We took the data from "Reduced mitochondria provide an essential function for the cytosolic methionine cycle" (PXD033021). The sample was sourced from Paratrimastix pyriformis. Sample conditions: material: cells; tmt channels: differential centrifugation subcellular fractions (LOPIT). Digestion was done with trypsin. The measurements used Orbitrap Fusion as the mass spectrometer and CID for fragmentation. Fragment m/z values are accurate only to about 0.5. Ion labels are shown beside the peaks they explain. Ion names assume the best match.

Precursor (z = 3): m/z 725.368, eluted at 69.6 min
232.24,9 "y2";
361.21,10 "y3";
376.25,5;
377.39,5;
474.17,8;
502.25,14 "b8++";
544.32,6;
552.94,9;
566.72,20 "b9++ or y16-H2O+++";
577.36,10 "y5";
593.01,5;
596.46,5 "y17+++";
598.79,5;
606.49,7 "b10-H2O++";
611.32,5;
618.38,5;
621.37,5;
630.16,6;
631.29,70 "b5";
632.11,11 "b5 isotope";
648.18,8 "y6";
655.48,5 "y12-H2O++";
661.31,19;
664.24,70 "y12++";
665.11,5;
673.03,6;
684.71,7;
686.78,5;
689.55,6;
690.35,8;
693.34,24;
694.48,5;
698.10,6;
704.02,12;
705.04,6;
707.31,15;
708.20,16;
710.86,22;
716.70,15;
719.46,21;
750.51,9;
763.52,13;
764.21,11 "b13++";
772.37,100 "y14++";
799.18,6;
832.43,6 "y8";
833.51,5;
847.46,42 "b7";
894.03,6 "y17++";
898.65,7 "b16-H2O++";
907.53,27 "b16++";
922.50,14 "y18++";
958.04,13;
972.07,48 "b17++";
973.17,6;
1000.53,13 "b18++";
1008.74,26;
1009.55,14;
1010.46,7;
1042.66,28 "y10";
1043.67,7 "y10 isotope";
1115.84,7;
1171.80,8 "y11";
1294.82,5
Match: (tmt)-TGAGDTDREPLLAASEEGR
Posterior probability: 99%
Lower-ranked matches: none
Molecular formula: C86[13C]4H149N26[15N]O35
Backbone bonds with an ion: 12 of 18
Protein match: Protein kinase domain-containing protein (PAPYR_7219, A0ABQ8UDG5)
Protein's organism: Paratrimastix pyriformis
Precursor neutral mass: 2173.082 Da
Order not fixed by the main ion series: A3-D5, T6-D7, P10-L11, L12-A13, S15-E16